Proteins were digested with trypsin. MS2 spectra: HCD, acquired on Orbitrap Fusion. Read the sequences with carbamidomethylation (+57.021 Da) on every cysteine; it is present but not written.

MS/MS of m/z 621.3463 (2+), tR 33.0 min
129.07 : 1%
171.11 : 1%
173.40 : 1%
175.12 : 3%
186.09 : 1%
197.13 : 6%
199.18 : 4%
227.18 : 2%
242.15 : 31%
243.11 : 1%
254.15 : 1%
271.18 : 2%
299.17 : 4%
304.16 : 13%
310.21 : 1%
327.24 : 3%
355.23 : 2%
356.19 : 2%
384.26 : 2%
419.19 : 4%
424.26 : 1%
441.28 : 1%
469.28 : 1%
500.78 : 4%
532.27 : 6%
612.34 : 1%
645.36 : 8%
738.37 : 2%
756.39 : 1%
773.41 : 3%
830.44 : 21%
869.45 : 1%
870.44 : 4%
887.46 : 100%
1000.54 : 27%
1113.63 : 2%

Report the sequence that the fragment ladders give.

Converting the precursor at m/z 621.3463 (2+) to neutral mass gives 1240.678 Da.

y series, C-terminal residue first, counted from water plus a proton (19.018):
y1 175.12: +156.10 = R
y2 304.16: +129.04 = possibly E
y3 419.19: +115.03 = D
y4 532.27: +113.08 = L/I
y5 645.36: +113.09 = L/I
y6 773.41: +128.05 = Q
y7 830.44: +57.03 = G
y8 887.46: +57.02 = G
y9 1000.54: +113.08 = L/I
y10 1113.63: +113.09 = L/I
From the final y ion to the whole peptide (MH+): 128.06 = a gap that fits Q, or A + G (order open)

Series: b; read from: N-terminus; start: a proton (1.007):
b? 129.07: +128.06 = a gap that fits Q, or A + G (order open)
b? 242.15: +113.08 = L/I
b? 355.23: +113.08 = L/I
b? 469.28: +114.05 = possibly N, or G + G

These steps get as far as <gap 128.06>LLGGQLLD<gap 129.04>R, leaving the gaps open. I and L are not distinguished.

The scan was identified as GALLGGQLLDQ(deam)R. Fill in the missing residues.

128.06 = GA (calculated 128.059)
129.04 = Q(deam) (calculated 129.043)
The whole peptide comes to 1240.678 Da, against 1240.678 measured.

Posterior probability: 0.99
Labelled peaks: 129.07 (b2); 171.11 (internal LG); 175.12 (y1); 186.09 (internal GQ); 199.18 (internal LL-CO); 227.18 (internal LL); 242.15 (b3); 243.11 (internal GGQ); 299.17 (internal GQL); 304.16 (y2); 327.24 (a4); 355.23 (b4); 356.19 (internal LGGQ); 419.19 (y3); 441.28 (a6); 469.28 (b6); 500.78 (y9^2); 532.27 (y4); 612.34 (p-H2O^2); 645.36 (y5); 756.39 (y6-NH3); 773.41 (y6); 830.44 (y7); 869.45 (y8-H2O); 870.44 (y8-NH3); 887.46 (y8); 1000.54 (y9); 1113.63 (y10)